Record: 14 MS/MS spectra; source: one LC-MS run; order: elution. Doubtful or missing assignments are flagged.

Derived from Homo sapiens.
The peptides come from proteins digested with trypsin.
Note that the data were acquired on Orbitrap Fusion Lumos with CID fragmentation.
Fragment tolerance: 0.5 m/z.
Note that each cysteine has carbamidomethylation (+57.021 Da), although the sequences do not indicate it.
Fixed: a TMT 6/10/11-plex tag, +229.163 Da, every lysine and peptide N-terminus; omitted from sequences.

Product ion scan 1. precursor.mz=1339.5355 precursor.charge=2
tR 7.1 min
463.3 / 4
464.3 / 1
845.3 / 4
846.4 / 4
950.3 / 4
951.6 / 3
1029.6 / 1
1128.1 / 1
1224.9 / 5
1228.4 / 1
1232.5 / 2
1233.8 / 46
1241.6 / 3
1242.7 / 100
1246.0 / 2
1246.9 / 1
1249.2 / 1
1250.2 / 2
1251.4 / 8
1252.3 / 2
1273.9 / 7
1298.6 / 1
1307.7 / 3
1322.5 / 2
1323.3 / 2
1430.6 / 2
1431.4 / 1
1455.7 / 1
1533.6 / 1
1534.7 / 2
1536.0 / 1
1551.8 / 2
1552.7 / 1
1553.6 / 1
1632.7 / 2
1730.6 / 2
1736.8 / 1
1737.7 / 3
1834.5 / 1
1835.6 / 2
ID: QNGSNDS(ph)DRYS(ph)DNEEDSK, 0.50; QNGS(ph)NDSDRYS(ph)DNEEDSK, 0.20; QNGSNDSDRY(ph)S(ph)DNEEDSK, 0.05; QNGSNDS(ph)DRY(ph)SDNEEDSK, 0.05
Too few site-determining ions to place the modification firmly.
Ion assignments (top candidate): 463.3 y2; 950.3 y6; 1232.5 y8; 845.3 b6; 1029.6 b8-H3PO4; 464.3 y2 isotope

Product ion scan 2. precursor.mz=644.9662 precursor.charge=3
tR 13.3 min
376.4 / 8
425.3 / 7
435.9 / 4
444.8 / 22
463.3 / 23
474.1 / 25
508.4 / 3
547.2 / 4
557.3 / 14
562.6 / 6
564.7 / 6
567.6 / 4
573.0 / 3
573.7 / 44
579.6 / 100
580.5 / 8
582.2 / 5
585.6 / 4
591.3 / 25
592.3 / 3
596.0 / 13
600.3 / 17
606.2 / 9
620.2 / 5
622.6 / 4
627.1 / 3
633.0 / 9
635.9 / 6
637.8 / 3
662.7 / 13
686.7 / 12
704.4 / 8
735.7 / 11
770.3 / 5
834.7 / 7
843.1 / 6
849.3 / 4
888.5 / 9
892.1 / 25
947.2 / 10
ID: QSHS(ph)ES(ph)PSLQSK, 0.60; QS(ph)HSES(ph)PSLQSK, 0.25; QS(ph)HS(ph)ESPSLQSK, 0.10
Too few site-determining ions to place the modification firmly.
Ion assignments (top candidate): 463.3 y2; 591.3 y3; 704.4 y4; 888.5 y6; 444.8 y6 2+; 582.2 b3; 735.7 b10 2+; 947.2 b6-H3PO4; 474.1 b6-H3PO4 2+; 606.2 b8-H2O 2+; 622.6 b9-H3PO4 2+; 662.7 b9-H2O 2+; 686.7 b10-H3PO4 2+; 592.3 y3 isotope

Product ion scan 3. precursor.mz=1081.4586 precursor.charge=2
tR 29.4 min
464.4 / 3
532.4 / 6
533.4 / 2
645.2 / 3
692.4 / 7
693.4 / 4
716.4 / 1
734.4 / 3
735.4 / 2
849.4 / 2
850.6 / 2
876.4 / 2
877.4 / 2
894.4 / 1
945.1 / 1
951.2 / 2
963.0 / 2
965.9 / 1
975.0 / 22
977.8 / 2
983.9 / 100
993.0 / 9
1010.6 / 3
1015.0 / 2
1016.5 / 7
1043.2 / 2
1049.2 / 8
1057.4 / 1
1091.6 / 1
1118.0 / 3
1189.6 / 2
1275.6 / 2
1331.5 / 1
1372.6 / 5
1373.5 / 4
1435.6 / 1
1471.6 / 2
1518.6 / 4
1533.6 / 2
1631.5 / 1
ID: LYADS(ph)DS(ph)GDDSDKR, 0.50; LYADSDS(ph)GDDS(ph)DKR, 0.35
Too few site-determining ions to place the modification firmly.
Ion assignments (top candidate): 532.4 y2; 734.4 y4; 849.4 y5; 692.4 b4; 1372.6 y10-H3PO4; 876.4 b6-H3PO4; 1043.2 b7-H3PO4; 533.4 y2 isotope; 693.4 b4 isotope; 735.4 y4 isotope; 1373.5 y10-H3PO4 isotope

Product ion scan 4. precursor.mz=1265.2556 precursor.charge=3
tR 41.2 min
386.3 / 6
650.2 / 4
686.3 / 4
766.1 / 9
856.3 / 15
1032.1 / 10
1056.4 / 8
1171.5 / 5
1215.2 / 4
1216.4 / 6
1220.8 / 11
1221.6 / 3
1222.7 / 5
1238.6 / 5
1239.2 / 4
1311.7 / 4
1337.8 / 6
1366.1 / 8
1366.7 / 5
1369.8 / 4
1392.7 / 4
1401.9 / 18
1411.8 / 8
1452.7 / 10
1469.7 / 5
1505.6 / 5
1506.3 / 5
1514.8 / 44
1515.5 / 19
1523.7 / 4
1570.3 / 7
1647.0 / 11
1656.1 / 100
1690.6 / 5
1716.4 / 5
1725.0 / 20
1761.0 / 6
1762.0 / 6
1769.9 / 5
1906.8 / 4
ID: SS(ph)PGQPEAGPEGAQERPSQAAPAVEAEGPGSSQAPR, 0.85; S(ph)SPGQPEAGPEGAQERPSQAAPAVEAEGPGSSQAPR, 0.05
Too few site-determining ions to place the modification firmly.
Calculated mass: 3792.7543 Da
Precursor error: -2.5 ppm
Cleavages seen: 11 of 35
Ion assignments (top candidate): 856.3 y9; 1056.4 y11; 1452.7 y15; 1523.7 y16; 1906.8 y20; 1032.1 y21 2+; 1337.8 y27 2+; 1366.1 y28 2+; 1401.9 y29 2+; 1514.8 y31 2+; 1656.1 y34 2+; 766.1 b5; 1369.8 b25 2+; 1469.7 b27 2+; 1392.7 y29-H2O 2+; 1690.6 y35-H3PO4 2+; 386.3 b2-H3PO4; 1647.0 y34-H2O 2+ or y34-NH3 2+

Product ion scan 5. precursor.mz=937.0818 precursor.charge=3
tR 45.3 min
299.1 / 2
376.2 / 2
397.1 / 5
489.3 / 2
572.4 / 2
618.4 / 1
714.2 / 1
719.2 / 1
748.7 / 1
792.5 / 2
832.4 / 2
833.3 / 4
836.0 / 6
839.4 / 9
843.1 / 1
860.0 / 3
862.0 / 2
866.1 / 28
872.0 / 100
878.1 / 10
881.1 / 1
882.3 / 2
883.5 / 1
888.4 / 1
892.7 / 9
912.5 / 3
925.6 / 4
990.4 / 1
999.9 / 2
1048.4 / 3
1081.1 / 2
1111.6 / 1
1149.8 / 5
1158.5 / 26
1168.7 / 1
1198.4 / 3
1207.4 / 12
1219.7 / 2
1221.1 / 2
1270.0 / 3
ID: S(ph)PGYES(ph)ESSRYESQNTELK, 0.90
Calculated mass: 2808.2298 Da
Precursor error: -2.2 ppm
Cleavages seen: 5 of 18
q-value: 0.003
Ion assignments: 833.3 y5; 792.5 y11 2+; 836.0 y12 2+; 1158.5 y17 2+; 1207.4 y18 2+; 397.1 b1; 872.0 b12-H2O 2+

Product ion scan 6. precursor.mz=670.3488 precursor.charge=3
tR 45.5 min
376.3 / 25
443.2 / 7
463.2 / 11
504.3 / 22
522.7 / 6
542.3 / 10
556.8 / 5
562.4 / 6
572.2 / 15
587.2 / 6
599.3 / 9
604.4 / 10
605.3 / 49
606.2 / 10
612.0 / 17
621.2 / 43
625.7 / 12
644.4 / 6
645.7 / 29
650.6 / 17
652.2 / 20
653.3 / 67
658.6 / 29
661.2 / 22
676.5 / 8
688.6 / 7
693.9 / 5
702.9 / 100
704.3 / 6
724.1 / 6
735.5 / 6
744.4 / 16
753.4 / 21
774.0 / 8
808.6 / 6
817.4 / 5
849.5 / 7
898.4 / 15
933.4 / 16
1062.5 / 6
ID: TQT(ph)PPVEENVTQK, 0.85; T(ph)QTPPVEENVTQK, 0.10
Too few site-determining ions to place the modification firmly.
Calculated mass: 2008.0284 Da
Precursor error: -1.9 ppm
Cleavages seen: 6 of 12
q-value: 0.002
Ion assignments (top candidate): 376.3 y1; 504.3 y2; 605.3 y3; 933.4 b6; 1062.5 b7; 653.3 b9 2+; 702.9 b10 2+; 753.4 b11 2+; 676.5 y10-H2O 2+; 542.3 b3-H3PO4; 522.7 b7-H2O 2+; 604.4 b9-H3PO4 2+; 644.4 b9-H2O 2+; 693.9 b10-H2O 2+; 744.4 b11-H2O 2+; 808.6 b12-H2O 2+; 606.2 y3 isotope

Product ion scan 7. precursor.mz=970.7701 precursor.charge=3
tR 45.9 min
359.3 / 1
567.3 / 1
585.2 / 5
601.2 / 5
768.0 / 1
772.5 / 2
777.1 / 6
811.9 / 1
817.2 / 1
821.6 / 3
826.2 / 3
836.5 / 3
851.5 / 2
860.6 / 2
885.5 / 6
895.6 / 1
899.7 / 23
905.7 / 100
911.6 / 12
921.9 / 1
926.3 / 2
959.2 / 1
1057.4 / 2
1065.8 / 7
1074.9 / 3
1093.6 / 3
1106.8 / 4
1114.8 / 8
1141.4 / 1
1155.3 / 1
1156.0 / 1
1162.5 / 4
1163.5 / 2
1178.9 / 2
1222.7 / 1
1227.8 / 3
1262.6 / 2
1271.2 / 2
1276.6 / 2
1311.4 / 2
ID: QQDLHLES(ph)PQRQPEYS(ph)PESPR, 0.95
Calculated mass: 2909.2949 Da
Precursor error: -2.2 ppm
Cleavages seen: 6 of 20
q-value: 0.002
Ion assignments: 585.2 y5; 826.2 y13 2+; 601.2 b3; 851.5 b5; 1093.6 b7; 821.6 b11 2+; 777.1 y13-H3PO4 2+; 1106.8 y18-H3PO4 2+; 1162.5 b8-H3PO4; 836.5 b12-H3PO4 2+; 1114.8 b16-H3PO4 2+; 1227.8 b18-H3PO4 2+; 1271.2 b19-H3PO4 2+; 1163.5 b8-H3PO4 isotope

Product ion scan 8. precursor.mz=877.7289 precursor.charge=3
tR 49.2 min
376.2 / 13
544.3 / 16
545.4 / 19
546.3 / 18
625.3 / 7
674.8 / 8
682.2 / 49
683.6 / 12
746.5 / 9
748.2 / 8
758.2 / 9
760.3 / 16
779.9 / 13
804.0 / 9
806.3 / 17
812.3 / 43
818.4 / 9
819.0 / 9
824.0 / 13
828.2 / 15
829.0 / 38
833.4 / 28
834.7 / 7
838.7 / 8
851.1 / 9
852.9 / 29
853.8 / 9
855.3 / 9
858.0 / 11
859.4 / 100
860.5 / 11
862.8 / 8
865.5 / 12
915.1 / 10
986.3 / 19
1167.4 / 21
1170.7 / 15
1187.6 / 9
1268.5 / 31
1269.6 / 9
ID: LEPS(ph)TSTDQPVT(ph)PEPTSQATR, 0.35; LEPSTS(ph)TDQPVT(ph)PEPTSQATR, 0.25; LEPST(ph)STDQPVT(ph)PEPTSQATR, 0.15; LEPSTST(ph)DQPVT(ph)PEPTSQATR, 0.10
Too few site-determining ions to place the modification firmly.
Ion assignments (top candidate): 760.3 y7; 1167.4 y10; 682.2 y12 2+; 746.5 y13 2+; 804.0 y14 2+; 1268.5 b9; 544.3 y5-H2O; 862.8 b13-H2O 2+; 683.6 b10 2+ or b11-H3PO4 2+; 986.3 y9 or b16-H3PO4 2+; 1269.6 b9 isotope

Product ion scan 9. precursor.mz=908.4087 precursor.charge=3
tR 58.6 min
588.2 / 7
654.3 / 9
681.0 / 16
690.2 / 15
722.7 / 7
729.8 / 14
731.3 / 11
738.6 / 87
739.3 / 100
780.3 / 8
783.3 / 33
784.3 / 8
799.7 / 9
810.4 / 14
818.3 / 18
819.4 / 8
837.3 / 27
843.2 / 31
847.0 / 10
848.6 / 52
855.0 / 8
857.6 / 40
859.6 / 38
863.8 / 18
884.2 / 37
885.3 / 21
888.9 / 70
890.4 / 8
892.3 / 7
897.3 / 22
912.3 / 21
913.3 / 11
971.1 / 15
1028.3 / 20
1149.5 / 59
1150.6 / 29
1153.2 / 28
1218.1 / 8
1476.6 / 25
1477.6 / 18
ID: APAGQEEPGT(ph)PPSS(ph)PLSAEQLDR, 0.60; APAGQEEPGTPPS(ph)S(ph)PLSAEQLDR, 0.20; APAGQEEPGT(ph)PPS(ph)SPLSAEQLDR, 0.10
Too few site-determining ions to place the modification firmly.
Ion assignments (top candidate): 731.3 y6; 818.3 y7; 1028.3 y9; 690.2 y12 2+; 1476.6 y13; 739.3 y13 2+; 857.6 y15 2+; 971.1 y17 2+; 654.3 b5; 783.3 b6; 912.3 b7; 848.6 b14 2+; 729.8 y13-H2O 2+; 780.3 y14-H3PO4 2+; 1149.5 b10-H3PO4; 799.7 b14-H3PO4 2+; 897.3 b15 2+ or y16-H2O 2+; 784.3 b6 isotope; 819.4 y7 isotope; 913.3 b7 isotope; 1150.6 b10-H3PO4 isotope; 1477.6 y13 isotope

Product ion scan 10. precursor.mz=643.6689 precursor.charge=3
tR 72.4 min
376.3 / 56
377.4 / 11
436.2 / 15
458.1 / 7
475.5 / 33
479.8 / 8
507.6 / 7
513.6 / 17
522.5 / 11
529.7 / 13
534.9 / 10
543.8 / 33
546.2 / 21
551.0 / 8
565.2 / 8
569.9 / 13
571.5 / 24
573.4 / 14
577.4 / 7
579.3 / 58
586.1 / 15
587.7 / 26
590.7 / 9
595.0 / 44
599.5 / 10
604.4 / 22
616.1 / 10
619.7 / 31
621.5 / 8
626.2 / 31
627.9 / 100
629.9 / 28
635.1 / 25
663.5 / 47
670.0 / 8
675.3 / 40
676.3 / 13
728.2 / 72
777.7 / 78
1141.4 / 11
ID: DITTS(ph)ADQIAEVK, 0.40; DIT(ph)TSADQIAEVK, 0.30; DITT(ph)SADQIAEVK, 0.30
Too few site-determining ions to place the modification firmly.
Ion assignments (top candidate): 376.3 y1; 475.5 y2; 604.4 y3; 675.3 y4; 1141.4 b8; 571.5 b8 2+; 627.9 b9 2+; 663.5 b10 2+; 777.7 b12 2+; 522.5 b8-H3PO4 2+; 579.3 b9-H3PO4 2+; 377.4 y1 isotope; 676.3 y4 isotope

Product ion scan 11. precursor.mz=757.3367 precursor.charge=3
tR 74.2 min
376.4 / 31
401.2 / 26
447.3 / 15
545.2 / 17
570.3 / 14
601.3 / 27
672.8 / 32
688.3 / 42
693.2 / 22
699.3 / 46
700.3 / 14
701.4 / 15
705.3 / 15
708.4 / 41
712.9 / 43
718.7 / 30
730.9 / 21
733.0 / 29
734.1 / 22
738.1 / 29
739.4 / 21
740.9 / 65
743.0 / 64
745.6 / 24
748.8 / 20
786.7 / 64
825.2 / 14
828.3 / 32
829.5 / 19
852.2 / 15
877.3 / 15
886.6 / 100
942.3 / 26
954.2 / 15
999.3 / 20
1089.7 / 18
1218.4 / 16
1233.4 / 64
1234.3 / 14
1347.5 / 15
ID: NLLEENFEEHSMS(ph)PER, 0.90; NLLEENFEEHS(ph)MSPER, 0.10
Too few site-determining ions to place the modification firmly.
Calculated mass: 2268.9925 Da
Precursor error: -1.9 ppm
Cleavages seen: 9 of 15
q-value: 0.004
Ion assignments (top candidate): 401.2 y3; 570.3 b3; 828.3 b5; 942.3 b6; 1089.7 b7; 545.2 b7 2+; 1218.4 b8; 1347.5 b9; 743.0 b10 2+; 852.2 b12 2+; 688.3 y6-H3PO4; 825.2 y7-H3PO4; 672.8 y11-H3PO4 2+; 712.9 y11-H2O 2+; 886.6 b13-H3PO4 2+; 999.3 b15-H3PO4 2+; 699.3 y5 or b4; 786.7 b11 2+ or y12 2+; 829.5 b5 isotope

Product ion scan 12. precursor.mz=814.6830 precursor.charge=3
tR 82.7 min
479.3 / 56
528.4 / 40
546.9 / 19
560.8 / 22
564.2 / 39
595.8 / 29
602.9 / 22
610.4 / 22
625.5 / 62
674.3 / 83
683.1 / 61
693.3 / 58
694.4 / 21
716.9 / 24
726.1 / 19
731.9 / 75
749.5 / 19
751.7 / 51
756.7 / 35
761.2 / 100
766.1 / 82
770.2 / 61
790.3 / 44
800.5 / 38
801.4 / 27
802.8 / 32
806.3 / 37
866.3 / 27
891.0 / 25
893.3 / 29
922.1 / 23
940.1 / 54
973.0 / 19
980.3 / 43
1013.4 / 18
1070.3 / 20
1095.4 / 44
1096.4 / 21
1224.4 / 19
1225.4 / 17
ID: QHDYS(ph)DYEDSSLEFLER, 0.99
Calculated mass: 2441.0263 Da
Precursor error: +0.3 ppm
Cleavages seen: 10 of 16
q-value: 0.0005
Ion assignments: 564.2 y4; 693.3 y5; 806.3 y6; 893.3 y7; 980.3 y8; 1095.4 y9; 1224.4 y10; 751.7 y12 2+; 674.3 b8 2+; 731.9 b9 2+; 940.1 b13 2+; 1013.4 b14 2+; 1070.3 b15 2+; 479.3 b6-H3PO4 2+; 560.8 b7-H3PO4 2+; 625.5 b8-H3PO4 2+; 726.1 b10-H3PO4 2+; 770.2 b11-H3PO4 2+; 866.3 b12-H2O 2+; 891.0 b13-H3PO4 2+; 1096.4 y9 isotope; 1225.4 y10 isotope

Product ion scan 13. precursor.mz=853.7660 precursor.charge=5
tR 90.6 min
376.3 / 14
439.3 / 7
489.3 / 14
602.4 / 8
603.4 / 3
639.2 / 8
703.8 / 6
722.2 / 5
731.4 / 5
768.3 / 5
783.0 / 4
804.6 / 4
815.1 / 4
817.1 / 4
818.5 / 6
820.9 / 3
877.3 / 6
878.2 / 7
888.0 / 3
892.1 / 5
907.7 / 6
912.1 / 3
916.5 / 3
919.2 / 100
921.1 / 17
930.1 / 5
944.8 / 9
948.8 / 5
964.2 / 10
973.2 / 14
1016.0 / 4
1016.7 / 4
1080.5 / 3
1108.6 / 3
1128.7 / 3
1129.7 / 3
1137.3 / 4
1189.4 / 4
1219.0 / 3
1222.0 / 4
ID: M(ox)ESEGGADDS(ph)AEEGDLLDDDDNEDRGDDQLELIK, 0.80; M(ox)ES(ph)EGGADDSAEEGDLLDDDDNEDRGDDQLELIK, 0.10
Too few site-determining ions to place the modification firmly.
Ion assignments (top candidate): 376.3 y1; 489.3 y2; 602.4 y3; 731.4 y4; 944.8 y14 2+; 921.1 y22 3+; 964.2 y23 3+; 722.2 b4; 1137.3 b9; 603.4 y3 isotope

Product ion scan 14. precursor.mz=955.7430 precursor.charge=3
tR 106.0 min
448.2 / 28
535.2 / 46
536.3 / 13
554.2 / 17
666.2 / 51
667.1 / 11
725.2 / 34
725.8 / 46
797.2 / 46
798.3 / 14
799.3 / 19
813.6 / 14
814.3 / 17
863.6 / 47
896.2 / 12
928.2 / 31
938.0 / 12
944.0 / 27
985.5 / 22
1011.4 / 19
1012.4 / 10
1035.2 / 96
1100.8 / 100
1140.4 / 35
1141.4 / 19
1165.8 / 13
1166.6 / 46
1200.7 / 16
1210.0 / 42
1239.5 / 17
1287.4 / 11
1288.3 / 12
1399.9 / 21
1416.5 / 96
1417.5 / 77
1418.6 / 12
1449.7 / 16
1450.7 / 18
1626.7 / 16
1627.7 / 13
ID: GTS(ph)LMEDDEEPIVEDVMMSSEGR, 0.65; GT(ph)SLMEDDEEPIVEDVMMSSEGR, 0.30
Too few site-determining ions to place the modification firmly.
Ion assignments (top candidate): 448.2 y4; 535.2 y5; 666.2 y6; 797.2 y7; 896.2 y8; 1011.4 y9; 1140.4 y10; 1449.7 y13; 725.8 y13 2+; 799.3 b5; 1287.4 b9; 1416.5 b10; 1626.7 b12; 863.6 b13 2+; 928.2 b14 2+; 985.5 b15 2+; 1035.2 b16 2+; 1100.8 b17 2+; 1165.8 b18 2+; 1210.0 b19 2+; 1200.7 b19-H2O 2+; 814.3 b13-H3PO4 2+ or b12 2+; 1239.5 y11 or y21 2+; 536.3 y5 isotope; 667.1 y6 isotope; 798.3 y7 isotope; 1012.4 y9 isotope; 1141.4 y10 isotope; 1417.5 b10 isotope; 1450.7 y13 isotope